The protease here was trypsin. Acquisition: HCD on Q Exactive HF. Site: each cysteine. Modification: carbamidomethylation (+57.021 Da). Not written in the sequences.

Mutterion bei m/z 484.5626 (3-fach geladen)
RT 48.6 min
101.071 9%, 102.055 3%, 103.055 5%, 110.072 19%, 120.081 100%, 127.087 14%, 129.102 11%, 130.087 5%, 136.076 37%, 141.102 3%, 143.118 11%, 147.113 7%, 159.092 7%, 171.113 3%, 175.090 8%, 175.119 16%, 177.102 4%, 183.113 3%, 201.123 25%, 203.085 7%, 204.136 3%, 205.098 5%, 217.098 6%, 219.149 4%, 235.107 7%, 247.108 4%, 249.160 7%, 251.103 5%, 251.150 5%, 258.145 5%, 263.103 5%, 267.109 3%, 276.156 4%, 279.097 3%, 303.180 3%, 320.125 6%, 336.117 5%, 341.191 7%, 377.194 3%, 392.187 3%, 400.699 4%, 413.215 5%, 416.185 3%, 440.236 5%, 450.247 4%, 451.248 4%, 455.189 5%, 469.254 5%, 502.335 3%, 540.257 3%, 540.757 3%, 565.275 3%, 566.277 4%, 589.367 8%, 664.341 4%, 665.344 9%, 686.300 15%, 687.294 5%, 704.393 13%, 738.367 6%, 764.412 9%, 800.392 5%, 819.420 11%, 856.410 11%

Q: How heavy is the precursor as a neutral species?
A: Evaluating 3 × (m/z − 1.00728) gives 1450.666 Da.

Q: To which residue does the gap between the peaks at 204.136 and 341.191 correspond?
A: The distance between the peaks is 137.055, which fits the residue mass of histidine (H), 137.059.

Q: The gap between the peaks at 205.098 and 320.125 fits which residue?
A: The residue matching the gap of 115.027 is aspartate (D), residue mass 115.027.

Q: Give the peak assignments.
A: imm(F) (120.081), imm(Y) (136.076), imm(H) (110.072), y7 (686.300), int(IG-CO) (143.118), y1-H2O (129.102), y9 (856.410), y3 (341.191), y1 (147.113), b3 (320.125), b2 (205.098), y5 (469.254), int(GDY) (336.117), int(DY-CO) (251.103), y1-NH3 (130.087), a2 (177.102), int(DY) (279.097), int(IG) (171.113), y2 (204.136)

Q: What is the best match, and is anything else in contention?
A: FGDYIGIGCGAHGK
Probability correct: 0.99

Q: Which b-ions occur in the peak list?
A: b2 and b3.